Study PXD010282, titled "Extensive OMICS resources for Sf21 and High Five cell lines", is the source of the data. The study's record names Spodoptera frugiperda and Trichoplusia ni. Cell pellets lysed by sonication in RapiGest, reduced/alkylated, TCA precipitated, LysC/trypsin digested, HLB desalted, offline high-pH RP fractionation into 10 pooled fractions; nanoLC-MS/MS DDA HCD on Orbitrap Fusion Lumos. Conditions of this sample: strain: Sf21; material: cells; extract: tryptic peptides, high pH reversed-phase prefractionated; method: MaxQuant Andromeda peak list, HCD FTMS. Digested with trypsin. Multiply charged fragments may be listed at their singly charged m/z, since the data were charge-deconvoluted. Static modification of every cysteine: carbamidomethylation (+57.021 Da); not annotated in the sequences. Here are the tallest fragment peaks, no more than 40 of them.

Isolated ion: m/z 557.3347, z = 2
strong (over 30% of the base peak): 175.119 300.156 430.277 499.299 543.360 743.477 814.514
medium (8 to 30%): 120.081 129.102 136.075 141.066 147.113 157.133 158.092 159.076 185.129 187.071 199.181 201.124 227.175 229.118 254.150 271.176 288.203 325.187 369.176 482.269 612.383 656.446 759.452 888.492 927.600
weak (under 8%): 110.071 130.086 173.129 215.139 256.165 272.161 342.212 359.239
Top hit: ADLASILAALR
Chance of being right: 99%
Calculated monoisotopic mass: 1112.6554 Da
Mass error: -0.5 ppm
Explained intensity: 73%
Cleavages seen: 9 of 10
Observed mass: 1112.655 Da
Order not fixed by the main ion series: A1-D2
Peak labels:
ion	m/z
int. LA-CO	157.13
y(1)-NH3	158.09
a(2)	159.08
int. SI-CO	173.13
y(1)	175.12
int. LA	185.13
b(2)	187.07
int. IL-CO	199.18
int. SI	201.12
int. IL	227.18
int. DL	229.12
int. LAA	256.17
y(2)-NH3	271.18
a(3)	272.16
y(2)	288.20
b(3)	300.16
y(3)-NH3	342.21
y(3)	359.24
y(4)	430.28
y(5)	543.36
y(6)	656.45
y(7)	743.48
y(8)	814.51
y(9)	927.60